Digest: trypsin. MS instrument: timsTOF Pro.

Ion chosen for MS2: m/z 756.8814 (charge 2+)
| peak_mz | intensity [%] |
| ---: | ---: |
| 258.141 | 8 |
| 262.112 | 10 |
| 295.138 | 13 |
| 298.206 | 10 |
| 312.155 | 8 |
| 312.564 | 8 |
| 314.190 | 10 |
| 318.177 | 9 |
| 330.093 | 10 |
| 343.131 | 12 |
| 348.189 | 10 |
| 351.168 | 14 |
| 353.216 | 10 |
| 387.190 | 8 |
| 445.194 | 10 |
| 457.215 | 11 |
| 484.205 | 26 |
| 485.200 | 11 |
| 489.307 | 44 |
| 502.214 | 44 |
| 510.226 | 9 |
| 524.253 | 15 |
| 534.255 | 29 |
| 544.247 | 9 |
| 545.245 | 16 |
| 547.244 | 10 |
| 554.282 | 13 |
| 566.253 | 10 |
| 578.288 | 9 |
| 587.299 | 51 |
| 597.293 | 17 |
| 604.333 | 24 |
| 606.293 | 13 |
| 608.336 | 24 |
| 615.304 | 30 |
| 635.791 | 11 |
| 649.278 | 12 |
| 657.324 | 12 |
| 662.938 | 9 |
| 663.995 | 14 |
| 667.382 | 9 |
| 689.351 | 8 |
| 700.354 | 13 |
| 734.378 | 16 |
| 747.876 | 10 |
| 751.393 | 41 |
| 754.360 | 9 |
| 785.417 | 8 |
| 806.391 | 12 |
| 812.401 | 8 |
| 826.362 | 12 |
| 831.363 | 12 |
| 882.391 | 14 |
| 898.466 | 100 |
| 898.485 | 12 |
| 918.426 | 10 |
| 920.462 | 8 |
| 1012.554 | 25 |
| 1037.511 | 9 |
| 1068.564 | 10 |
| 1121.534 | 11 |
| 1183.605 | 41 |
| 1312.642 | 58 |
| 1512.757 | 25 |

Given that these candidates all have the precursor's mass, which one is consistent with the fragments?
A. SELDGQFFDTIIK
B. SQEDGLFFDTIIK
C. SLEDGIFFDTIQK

C
For the b and y ions, the match counts are 4 for A, 0 for B and 10 for C.

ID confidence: very strong, 99%
Peak labels: y2-NH3 258.141, b3-H2O 312.155, b4 445.194, b5-H2O 484.205, y4 489.307, b5 502.214, y5-NH3 587.299, b6-H2O 597.293, y5 604.333, b6 615.304, y6-NH3 734.378, parent-H2O++ 747.876, y6 751.393, y7 898.466, y9 1068.564, y10 1183.605, y11 1312.642, parent 1512.757